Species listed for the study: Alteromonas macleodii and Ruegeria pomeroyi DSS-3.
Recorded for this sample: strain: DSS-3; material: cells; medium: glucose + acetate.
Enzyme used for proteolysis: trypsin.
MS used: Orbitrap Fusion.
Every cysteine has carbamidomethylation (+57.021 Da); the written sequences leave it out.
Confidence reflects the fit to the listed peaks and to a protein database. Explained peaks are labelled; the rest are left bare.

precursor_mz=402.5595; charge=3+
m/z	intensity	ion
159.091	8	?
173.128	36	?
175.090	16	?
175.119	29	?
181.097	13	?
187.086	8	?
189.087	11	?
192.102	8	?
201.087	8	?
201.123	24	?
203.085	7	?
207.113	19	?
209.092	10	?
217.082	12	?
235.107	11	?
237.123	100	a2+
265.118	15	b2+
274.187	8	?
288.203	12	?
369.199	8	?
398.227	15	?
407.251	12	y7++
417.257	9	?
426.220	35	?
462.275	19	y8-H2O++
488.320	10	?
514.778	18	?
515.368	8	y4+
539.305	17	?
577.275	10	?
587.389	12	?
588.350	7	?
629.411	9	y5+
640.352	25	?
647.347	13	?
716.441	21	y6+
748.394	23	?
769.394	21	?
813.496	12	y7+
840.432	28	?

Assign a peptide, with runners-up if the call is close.
TYQPSNLVRK
How sure: confident
Other contenders: none close
Further peaks fit a co-eluting peptide: VTYAETLGHGR, 3+, precursor 401.88. Ions: y1+ 175.119, b2+ 201.123, y3+ 369.199, y4+ 426.220, y5+ 539.305, y6+ 640.352, y7+ 769.394, y8+ 840.432